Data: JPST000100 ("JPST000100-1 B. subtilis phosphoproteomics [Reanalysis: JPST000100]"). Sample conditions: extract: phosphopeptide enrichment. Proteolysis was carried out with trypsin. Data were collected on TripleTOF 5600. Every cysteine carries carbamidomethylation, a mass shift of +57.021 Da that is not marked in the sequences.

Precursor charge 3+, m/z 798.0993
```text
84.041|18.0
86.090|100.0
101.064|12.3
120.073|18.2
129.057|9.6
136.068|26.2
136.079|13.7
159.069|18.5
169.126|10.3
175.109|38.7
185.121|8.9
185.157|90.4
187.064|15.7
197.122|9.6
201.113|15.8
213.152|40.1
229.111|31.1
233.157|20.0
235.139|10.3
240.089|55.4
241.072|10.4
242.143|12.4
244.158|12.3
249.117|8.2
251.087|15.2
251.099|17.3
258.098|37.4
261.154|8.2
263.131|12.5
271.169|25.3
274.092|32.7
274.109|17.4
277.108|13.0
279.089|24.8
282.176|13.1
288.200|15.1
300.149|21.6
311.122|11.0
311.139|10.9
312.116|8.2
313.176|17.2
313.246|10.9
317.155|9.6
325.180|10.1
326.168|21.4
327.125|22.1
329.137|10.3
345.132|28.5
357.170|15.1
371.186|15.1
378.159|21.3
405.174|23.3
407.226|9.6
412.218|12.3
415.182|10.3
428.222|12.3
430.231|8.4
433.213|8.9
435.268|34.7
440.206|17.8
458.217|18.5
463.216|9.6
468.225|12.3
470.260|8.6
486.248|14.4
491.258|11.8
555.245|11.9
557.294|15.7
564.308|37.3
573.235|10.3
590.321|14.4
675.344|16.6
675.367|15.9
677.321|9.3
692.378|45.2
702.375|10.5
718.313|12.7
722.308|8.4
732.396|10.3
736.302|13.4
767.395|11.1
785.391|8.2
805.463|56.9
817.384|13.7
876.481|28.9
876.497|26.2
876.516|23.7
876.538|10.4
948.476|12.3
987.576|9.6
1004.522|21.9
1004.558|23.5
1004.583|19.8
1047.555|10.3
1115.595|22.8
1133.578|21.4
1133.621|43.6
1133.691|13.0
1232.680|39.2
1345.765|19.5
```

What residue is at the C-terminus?
Arginine, i.e. R.

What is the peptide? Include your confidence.
LVSADAIDYVLVEQAIQEFIR
P(correct): 99%

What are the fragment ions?
282.176 b3-H2O, 288.200 y2, 415.182 int. DAID, 430.231 y7-NH3(2+), 435.268 y3, 470.260 int. LVEQ, 486.248 b5, 557.294 b6, 564.308 y4, 675.344 y5-NH3, 692.378 y5, 767.395 b8-H2O, 785.391 b8, 805.463 y6, 876.497 y7, 948.476 b9, 1004.558 y8, 1047.555 b10, 1115.595 y9-H2O, 1133.578 y9, 1232.680 y10, 1345.765 y11